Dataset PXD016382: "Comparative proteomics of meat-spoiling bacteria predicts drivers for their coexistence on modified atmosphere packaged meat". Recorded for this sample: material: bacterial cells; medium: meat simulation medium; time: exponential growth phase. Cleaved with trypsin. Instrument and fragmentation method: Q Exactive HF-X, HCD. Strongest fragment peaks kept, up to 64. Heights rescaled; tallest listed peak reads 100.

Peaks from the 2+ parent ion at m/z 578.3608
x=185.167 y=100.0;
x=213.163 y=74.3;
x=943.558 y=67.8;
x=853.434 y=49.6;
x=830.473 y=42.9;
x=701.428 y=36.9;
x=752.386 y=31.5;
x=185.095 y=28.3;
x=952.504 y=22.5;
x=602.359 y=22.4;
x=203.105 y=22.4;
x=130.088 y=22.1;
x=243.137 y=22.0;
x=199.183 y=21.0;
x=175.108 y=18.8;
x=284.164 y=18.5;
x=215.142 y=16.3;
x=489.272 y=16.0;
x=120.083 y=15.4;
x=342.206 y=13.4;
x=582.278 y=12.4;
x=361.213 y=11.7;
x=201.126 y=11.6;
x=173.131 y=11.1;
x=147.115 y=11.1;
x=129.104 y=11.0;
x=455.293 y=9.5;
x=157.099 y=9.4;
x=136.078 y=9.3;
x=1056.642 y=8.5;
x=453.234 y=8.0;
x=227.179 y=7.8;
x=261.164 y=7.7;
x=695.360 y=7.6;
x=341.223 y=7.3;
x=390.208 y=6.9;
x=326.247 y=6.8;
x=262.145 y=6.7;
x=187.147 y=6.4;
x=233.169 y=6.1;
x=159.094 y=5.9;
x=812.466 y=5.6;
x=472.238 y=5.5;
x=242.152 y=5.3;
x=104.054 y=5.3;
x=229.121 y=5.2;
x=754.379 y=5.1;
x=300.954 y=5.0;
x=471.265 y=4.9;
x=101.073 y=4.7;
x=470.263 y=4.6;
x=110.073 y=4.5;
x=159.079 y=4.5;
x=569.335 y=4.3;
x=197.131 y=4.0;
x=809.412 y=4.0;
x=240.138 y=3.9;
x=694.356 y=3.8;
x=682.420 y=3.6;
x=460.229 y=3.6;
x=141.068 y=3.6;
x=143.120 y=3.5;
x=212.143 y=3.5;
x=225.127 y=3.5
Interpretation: VLLEVIQVDK
ID confidence: 99%
Alternatives: none found
Chemical formula: C53H94N12O16 | Calculated mass: 1154.6911 Da | Precursor mass error: +13.8 ppm | Bonds covered: 9 of 9 | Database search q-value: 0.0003 | Taxon: Leuconostoc gasicomitatum | Observed mass: 1154.707 Da
Peak identities:
x=185.167 y=100.0 = a2;
x=213.163 y=74.3 = b2;
x=943.558 y=67.8 = y8;
x=853.434 y=49.6 = unassigned;
x=830.473 y=42.9 = y7;
x=701.428 y=36.9 = y6;
x=752.386 y=31.5 = unassigned;
x=185.095 y=28.3 = unassigned;
x=952.504 y=22.5 = unassigned;
x=602.359 y=22.4 = y5;
x=203.105 y=22.4 = unassigned;
x=130.088 y=22.1 = y1-NH3;
x=243.137 y=22.0 = int(LE);
x=199.183 y=21.0 = int(LL-CO);
x=175.108 y=18.8 = unassigned;
x=284.164 y=18.5 = unassigned;
x=215.142 y=16.3 = int(LE-CO);
x=489.272 y=16.0 = y4;
x=120.083 y=15.4 = unassigned;
x=342.206 y=13.4 = int(LEV);
x=582.278 y=12.4 = unassigned;
x=361.213 y=11.7 = y3;
x=201.126 y=11.6 = int(EV-CO);
x=173.131 y=11.1 = unassigned;
x=147.115 y=11.1 = y1;
x=129.104 y=11.0 = y1-H2O;
x=455.293 y=9.5 = b4;
x=157.099 y=9.4 = unassigned;
x=136.078 y=9.3 = unassigned;
x=1056.642 y=8.5 = y9;
x=453.234 y=8.0 = unassigned;
x=227.179 y=7.8 = int(LL);
x=261.164 y=7.7 = unassigned;
x=695.360 y=7.6 = unassigned;
x=341.223 y=7.3 = int(VIQ);
x=390.208 y=6.9 = unassigned;
x=326.247 y=6.8 = b3;
x=262.145 y=6.7 = y2;
x=187.147 y=6.4 = unassigned;
x=233.169 y=6.1 = unassigned;
x=159.094 y=5.9 = unassigned;
x=812.466 y=5.6 = y7-H2O;
x=472.238 y=5.5 = unassigned;
x=242.152 y=5.3 = int(IQ);
x=104.054 y=5.3 = unassigned;
x=229.121 y=5.2 = int(EV);
x=754.379 y=5.1 = unassigned;
x=300.954 y=5.0 = unassigned;
x=471.265 y=4.9 = y4-H2O;
x=101.073 y=4.7 = imm(Q);
x=470.263 y=4.6 = int(EVIQ);
x=110.073 y=4.5 = unassigned;
x=159.079 y=4.5 = unassigned;
x=569.335 y=4.3 = unassigned;
x=197.131 y=4.0 = unassigned;
x=809.412 y=4.0 = unassigned;
x=240.138 y=3.9 = unassigned;
x=694.356 y=3.8 = unassigned;
x=682.420 y=3.6 = unassigned;
x=460.229 y=3.6 = unassigned;
x=141.068 y=3.6 = unassigned;
x=143.120 y=3.5 = unassigned;
x=212.143 y=3.5 = unassigned;
x=225.127 y=3.5 = int(LE-H2O)